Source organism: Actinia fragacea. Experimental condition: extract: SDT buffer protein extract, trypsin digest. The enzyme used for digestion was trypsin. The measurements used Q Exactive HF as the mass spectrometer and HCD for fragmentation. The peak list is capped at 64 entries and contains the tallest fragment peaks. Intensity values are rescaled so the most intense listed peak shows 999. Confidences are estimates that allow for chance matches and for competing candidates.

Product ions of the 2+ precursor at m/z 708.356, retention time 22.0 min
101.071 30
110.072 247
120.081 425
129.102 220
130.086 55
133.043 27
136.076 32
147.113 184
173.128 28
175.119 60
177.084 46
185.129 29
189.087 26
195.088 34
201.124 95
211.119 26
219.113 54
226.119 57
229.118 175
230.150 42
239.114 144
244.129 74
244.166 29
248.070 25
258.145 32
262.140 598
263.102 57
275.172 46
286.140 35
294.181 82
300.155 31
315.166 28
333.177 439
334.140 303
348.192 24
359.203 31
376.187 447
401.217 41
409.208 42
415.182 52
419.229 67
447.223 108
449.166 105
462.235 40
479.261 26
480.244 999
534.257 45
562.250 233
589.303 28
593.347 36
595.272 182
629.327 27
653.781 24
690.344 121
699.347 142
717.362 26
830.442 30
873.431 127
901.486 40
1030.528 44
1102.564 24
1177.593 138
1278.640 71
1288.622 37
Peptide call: HTFEALQNSNVR (confidence 99%)
Modifications: none
Elemental formula: C60H94N20O20
Intensity explained: 20%
Bonds covered: 8 of 11
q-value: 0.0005
Measured neutral mass: 1414.697 Da
Residues the ladder does not order: N8-V11
Fragment assignments: 101.071 [Imm-Q] | 110.072 [Imm-H] | 120.081 [Imm-F] | 175.119 [y1] | 211.119 [a2] | 239.114 [b2] | 589.303 [y5] | 699.347 [b6] | 717.362 [y6] | 830.442 [y7] | 901.486 [y8] | 1030.528 [y9] | 1177.593 [y10] | 1278.640 [y11]